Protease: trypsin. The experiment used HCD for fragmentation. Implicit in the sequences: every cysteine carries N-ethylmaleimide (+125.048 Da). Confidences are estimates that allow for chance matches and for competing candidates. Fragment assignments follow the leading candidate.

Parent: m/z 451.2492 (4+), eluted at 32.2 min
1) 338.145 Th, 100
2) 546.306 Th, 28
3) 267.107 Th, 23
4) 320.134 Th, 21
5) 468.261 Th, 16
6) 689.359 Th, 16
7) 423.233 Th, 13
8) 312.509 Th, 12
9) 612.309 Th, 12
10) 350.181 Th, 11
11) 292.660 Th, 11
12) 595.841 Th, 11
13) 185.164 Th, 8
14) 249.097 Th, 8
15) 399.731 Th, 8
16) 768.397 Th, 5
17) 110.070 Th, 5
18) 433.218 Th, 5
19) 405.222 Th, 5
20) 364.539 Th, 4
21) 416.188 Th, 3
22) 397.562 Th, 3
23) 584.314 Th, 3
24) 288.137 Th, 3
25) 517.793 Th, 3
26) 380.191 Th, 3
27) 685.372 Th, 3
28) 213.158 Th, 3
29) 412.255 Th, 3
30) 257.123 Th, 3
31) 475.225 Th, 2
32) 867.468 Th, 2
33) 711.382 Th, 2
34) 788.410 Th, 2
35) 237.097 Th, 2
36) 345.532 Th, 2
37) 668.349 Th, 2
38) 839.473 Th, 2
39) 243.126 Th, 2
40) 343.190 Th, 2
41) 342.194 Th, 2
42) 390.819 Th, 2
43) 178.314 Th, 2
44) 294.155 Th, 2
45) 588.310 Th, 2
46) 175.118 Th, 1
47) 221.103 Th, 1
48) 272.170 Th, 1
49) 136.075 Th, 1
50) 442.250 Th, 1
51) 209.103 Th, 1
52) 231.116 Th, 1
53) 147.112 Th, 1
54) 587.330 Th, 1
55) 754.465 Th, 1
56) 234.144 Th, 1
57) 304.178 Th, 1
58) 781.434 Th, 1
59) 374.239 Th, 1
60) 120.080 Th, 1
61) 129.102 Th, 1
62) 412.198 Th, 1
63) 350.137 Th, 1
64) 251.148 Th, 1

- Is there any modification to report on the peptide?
  No, none to report.

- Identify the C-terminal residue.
  Residue: arginine (R).

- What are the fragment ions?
  175.118 y1 +R
272.170 y2 +P
685.372 y6
343.190 y6++
399.731 y7++ +L
468.261 y8++ +H
312.509 y8+++
517.793 y9++ +V
345.532 y9+++
546.306 y10++ +G
364.539 y10+++
595.841 y11++ +V
397.562 y11+++
416.188 b4
257.123 b5++ +P
612.309 b6 +V
711.382 b7 +V
768.397 b8 +G
867.468 b9 +V
668.349 y6-NH3
781.434 y7-NH3
587.330 y11-NH3++
584.314 a6
839.473 a9
294.155 int(GVH)
110.070 imm(H)

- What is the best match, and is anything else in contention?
  SDRGPVVGVHLAGERPR
Confidence: secure, 99%
Other candidates: none found

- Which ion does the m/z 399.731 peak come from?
  At m/z 399.731 the ion is y7++, which denotes the last 7 residues (LAGERPR), charge 2+.

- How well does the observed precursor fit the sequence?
  The theoretical m/z is 451.2500, which gives an error of -1.7 ppm.